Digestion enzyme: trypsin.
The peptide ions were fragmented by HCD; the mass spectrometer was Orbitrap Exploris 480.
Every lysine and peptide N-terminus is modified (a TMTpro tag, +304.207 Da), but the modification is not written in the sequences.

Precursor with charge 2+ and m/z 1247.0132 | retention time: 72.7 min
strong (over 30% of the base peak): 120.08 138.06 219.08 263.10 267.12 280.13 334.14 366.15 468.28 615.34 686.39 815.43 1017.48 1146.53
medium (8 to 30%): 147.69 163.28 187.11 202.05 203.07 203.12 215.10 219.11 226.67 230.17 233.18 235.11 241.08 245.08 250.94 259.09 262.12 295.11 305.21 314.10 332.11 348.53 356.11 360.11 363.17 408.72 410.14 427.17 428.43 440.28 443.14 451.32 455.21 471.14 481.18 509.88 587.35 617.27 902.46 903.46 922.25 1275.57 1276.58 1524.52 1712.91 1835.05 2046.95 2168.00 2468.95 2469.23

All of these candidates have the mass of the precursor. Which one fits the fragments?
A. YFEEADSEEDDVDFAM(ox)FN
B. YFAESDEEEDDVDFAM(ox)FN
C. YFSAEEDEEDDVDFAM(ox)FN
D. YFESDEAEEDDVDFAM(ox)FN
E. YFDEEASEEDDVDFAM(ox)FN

Answer B: YFAESDEEEDDVDFAM(ox)FN. For the b and y ions, the match counts are 6 for A, 10 for B, 7 for C, 6 for D and 6 for E.

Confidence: 99%
Interpreted peaks:
* 120.08 = imm. F
* 468.28 = b1
* 1017.48 = b6
* 815.43 = b4
* 686.39 = b3
* 267.12 = int. M(ox)F-CO
* 615.34 = b2
* 334.14 = int. DFA
* 1146.53 = b7
* 263.10 = y2-NH3
* 219.08 = int. AM(ox)
* 280.13 = y2
* 366.15 = int. FAM(ox)
* 305.21 = whole tag
* 295.11 = int. M(ox)F
* 440.28 = a1
* 481.18 = y4-NH3
* 332.11 = int. ESD
* 241.08 = int. EE-H2O
* 245.08 = int. DE
* 203.07 = int. SD
* 902.46 = b5
* 1275.57 = b8
* 427.17 = y3
* 259.09 = int. EE
* 219.11 = int. FA
* 587.35 = a2
* 360.11 = int. EDD
* 363.17 = y3-CH4SO
* 215.10 = int. DV
* 410.14 = y3-NH3
* 262.12 = y2-H2O
* 314.10 = int. ESD-H2O
* 187.11 = int. DV-CO